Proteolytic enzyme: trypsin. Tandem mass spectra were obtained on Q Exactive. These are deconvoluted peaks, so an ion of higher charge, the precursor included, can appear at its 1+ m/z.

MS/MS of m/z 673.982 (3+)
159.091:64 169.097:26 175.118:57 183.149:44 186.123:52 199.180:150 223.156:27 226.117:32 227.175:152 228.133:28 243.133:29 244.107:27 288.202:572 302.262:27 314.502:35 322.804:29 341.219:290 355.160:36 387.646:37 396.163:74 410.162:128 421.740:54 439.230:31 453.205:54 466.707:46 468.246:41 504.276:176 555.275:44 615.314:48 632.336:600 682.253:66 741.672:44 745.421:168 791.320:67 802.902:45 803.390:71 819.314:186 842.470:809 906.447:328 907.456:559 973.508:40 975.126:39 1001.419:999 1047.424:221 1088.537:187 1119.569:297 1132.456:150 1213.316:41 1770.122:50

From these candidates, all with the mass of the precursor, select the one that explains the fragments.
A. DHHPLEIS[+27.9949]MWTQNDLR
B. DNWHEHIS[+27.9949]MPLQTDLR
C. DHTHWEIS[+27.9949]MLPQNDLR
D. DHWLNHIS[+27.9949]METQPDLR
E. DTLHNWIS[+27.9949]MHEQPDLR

Result: B, DNWHEHIS[+27.9949]MPLQTDLR.

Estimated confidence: fairly high
Marked peaks: 175.118 y1 | 288.202 y2 | 504.276 y4 | 632.336 y5 | 745.421 y6 | 842.470 y7 | 421.740 y7^2 | 973.508 y8 | 1088.537 y9 | 802.902 y13^2 | 682.253 b5 | 819.314 b6 | 410.162 b6^2 | 466.707 b7^2 | 1047.424 b8 | 615.314 y5-NH3 | 791.320 a6 | 555.275 int PLQTD | 159.091 imm. W